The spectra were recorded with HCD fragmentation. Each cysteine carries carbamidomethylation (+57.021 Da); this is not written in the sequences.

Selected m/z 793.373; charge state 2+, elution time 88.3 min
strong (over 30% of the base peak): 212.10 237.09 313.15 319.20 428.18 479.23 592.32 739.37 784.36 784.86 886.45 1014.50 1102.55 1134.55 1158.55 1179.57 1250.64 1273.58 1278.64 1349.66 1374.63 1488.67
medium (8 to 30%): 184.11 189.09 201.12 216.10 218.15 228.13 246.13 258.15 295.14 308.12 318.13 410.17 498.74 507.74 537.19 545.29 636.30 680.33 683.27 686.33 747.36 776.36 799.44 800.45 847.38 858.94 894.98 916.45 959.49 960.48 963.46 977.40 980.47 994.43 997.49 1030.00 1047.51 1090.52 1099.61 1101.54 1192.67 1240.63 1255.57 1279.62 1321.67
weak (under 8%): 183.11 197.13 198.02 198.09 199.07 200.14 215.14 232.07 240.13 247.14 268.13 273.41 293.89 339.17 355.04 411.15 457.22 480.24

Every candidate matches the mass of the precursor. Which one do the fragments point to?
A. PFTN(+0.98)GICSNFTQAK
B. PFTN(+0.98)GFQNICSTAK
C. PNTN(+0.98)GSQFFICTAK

Which one? C, PNTN(+0.98)GSQFFICTAK.

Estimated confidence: firm, 99%
Marked peaks: 184.11 -> a2+ | 198.09 -> int. NT-H2O | 200.14 -> y2-H2O+ | 201.12 -> y2-NH3+ | 212.10 -> b2+ | 216.10 -> int. NT | 218.15 -> y2+ | 295.14 -> b3-H2O+ | 313.15 -> b3+ | 319.20 -> y3+ | 410.17 -> b4-H2O+ | 411.15 -> b4-NH3+ | 428.18 -> b4+ | 479.23 -> y4+ | 592.32 -> y5+ | 683.27 -> b7-NH3+ | 739.37 -> y6+ | 784.36 -> precursor-H2O++ | 784.86 -> precursor-NH3++ | 886.45 -> y7+ | 977.40 -> b9-NH3+ | 994.43 -> b9+ | 1014.50 -> y8+ | 1101.54 -> y9+ | 1158.55 -> y10+ | 1255.57 -> y11-H2O+ | 1273.58 -> y11+ | 1374.63 -> y12+ | 1488.67 -> y13+